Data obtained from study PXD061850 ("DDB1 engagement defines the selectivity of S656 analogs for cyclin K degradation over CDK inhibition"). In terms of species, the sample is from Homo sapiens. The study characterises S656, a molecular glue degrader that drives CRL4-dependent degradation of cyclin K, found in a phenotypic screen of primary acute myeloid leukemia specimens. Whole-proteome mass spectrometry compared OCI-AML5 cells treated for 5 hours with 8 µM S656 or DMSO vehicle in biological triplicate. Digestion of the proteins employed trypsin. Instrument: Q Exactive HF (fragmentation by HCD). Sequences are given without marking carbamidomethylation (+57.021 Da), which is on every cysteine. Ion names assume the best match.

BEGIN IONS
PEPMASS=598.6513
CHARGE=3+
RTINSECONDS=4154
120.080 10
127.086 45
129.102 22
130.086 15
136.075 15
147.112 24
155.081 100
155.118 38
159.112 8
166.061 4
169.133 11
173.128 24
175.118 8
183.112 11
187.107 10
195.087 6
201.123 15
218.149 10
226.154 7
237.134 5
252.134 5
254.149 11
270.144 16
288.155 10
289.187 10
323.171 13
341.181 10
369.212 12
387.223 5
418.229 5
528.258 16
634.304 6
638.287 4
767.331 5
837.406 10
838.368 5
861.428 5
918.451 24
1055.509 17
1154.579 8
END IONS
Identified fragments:
155.081 b2
127.086 a2
918.451 y9
147.112 y1
129.102 y1-H2O
1055.509 y10
528.258 y10^2
270.144 int(SIS-H2O)
130.086 y1-NH3
201.123 y2-NH3
323.171 b4-H2O
254.149 b3
187.107 int(VS)
288.155 int(SIS)
341.181 b4
218.149 y2
289.187 y3
159.112 int(VS-CO)
1154.579 y11
226.154 a3
634.304 y6
195.087 int(HG)
861.428 y8
237.134 int(VH)
418.229 y4
387.223 int(VSIS)
Call: (+26)-AGVSISVVHGNLSEEAAK
Estimated confidence: 0.90
Modifications: an acetaldehyde adduct on the N-terminus
Bonds covered: 12 of 17
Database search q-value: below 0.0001
Protein match: Oxygen-dependent coproporphyrinogen-III oxidase, mitochondrial (CPOX, P36551)
Location: 203-220